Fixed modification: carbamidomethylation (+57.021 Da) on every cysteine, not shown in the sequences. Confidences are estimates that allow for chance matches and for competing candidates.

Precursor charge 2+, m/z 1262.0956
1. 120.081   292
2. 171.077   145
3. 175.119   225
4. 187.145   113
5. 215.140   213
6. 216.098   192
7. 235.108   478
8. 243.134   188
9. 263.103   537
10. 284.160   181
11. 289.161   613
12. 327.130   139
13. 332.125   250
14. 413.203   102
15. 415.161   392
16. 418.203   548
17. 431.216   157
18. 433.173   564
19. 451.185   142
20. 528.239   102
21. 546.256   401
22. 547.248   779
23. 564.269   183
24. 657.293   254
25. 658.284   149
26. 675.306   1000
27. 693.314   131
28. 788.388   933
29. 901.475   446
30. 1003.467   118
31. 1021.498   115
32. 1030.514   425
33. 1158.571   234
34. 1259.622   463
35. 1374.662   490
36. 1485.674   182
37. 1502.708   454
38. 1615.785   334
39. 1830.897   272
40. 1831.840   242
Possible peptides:
1. DFSTLESQLQDTQELLQEENR (confidence 0.99)
Modifications: none
Formula: C105H167N29O43
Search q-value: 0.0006
Protein's organism: Pteropus alecto
Observed mass: 2522.177 Da
Residues whose order the peaks leave open: D1-F2, S3-T4, S7-Q8
Fragment ions:
ion	m/z
immonium F	120.08
y1	175.12
internal TL-28	187.15
internal TL	215.14
internal SQ	216.10
a2	235.11
internal LE	243.13
b2	263.10
y2	289.16
b3-18	332.13
y3	418.20
internal STLE	431.22
b4-18	433.17
b4	451.19
b5-18	546.26
y4	547.25
b5	564.27
y5-18	657.29
y5-17	658.28
y5	675.31
b6	693.31
y6	788.39
y7	901.48
b9-18	1003.47
b9	1021.50
y8	1030.51
y9	1158.57
y10	1259.62
y11	1374.66
y12-17	1485.67
y12	1502.71
y13	1615.79
y15	1830.90
b16-17	1831.84

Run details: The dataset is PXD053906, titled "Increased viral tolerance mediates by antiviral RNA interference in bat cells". In terms of species, the sample is from Pteropus alecto. Conditions of this sample: strain: PaKi (bat kidney cell line); material: cell lysate immunoprecipitate; treatment: Sindbis virus (SINV-GFP) infection; dose: MOI 0.5; time: 24 h post infection; extract: J2 anti-dsRNA antibody pull-down. Proteins were cut into peptides with trypsin. Acquired on Q Exactive HF with HCD.